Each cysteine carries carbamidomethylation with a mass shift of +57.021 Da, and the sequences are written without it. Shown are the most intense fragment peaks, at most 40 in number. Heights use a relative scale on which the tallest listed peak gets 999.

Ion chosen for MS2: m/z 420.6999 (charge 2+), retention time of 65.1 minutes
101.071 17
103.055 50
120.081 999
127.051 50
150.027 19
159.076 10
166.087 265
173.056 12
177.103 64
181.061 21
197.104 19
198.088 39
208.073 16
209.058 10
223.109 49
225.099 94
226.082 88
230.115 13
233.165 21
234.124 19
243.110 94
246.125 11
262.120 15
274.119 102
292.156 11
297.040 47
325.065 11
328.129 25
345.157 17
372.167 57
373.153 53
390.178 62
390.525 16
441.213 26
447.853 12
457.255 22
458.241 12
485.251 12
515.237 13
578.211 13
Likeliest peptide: QNFIDGF - good, 85%
Mods: none
Theoretical neutral mass: 839.3814 Da
Mass error: +4.6 ppm
Matched intensity: 73%
Bond coverage: 4 of 6
Source protein: DUF4468 domain-containing protein (HMPREF9195_01482, A0AA87TES8)
Position in protein: 204-210
Measured neutral mass: 839.385 Da
Order not fixed by the main ion series: Q1-N2, I4-D5
Peaks accounted for: 101.071 a1, 120.081 Imm-F, 166.087 y1, 173.056 int. DG, 223.109 y2, 225.099 b2-18, 226.082 b2-17, 234.124 int. NF-28, 243.110 b2, 262.120 int. NF, 372.167 b3-18, 373.153 b3-17, 390.178 b3, 485.251 b4-18

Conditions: Sample details: organism: Treponema sp. T19; material: cell pellet. Protease: trypsin. Analysis was carried out on Q Exactive.